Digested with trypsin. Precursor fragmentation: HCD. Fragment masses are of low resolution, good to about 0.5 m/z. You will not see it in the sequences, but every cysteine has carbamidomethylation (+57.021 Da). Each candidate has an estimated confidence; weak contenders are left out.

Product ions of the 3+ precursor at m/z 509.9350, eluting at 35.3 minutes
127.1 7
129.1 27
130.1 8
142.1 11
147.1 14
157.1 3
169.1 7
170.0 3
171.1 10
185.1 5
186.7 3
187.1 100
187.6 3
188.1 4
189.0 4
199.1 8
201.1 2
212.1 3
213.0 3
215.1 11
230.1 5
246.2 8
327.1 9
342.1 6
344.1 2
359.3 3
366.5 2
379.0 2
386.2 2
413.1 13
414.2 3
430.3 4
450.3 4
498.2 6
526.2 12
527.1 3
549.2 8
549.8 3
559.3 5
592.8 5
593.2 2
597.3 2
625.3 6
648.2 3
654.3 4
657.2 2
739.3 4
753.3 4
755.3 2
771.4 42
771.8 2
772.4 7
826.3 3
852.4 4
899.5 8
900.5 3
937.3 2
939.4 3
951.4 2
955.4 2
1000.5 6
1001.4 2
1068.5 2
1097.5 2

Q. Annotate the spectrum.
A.
mz,ion
129.1,y1-H2O
147.1,y1
187.1,a2
215.1,b2
246.2,y2
327.1,b3-NH3
344.1,b3
359.3,y3
413.1,b4-H2O
414.2,b4-H2O isotope
430.3,y4
450.3,y8++
549.2,y10++
559.3,y5
592.8,y11++
739.3,b7-H2O
753.3,y7-H2O
771.4,y7
899.5,y8
900.5,y8 isotope
951.4,b9-H2O
1000.5,y9
1001.4,y9 isotope
1097.5,y10

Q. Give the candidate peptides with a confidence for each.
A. DVESPTKPDEALVK
Confidence in the match: 0.99

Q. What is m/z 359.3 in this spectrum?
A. Peak at m/z 359.3, assigned y3: the last 3 residues (LVK), charge 1+.

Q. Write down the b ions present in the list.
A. b2 and b3.

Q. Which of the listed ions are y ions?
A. y1, y2, y3, y4, y5, y7, y8, y9, y10 and y11.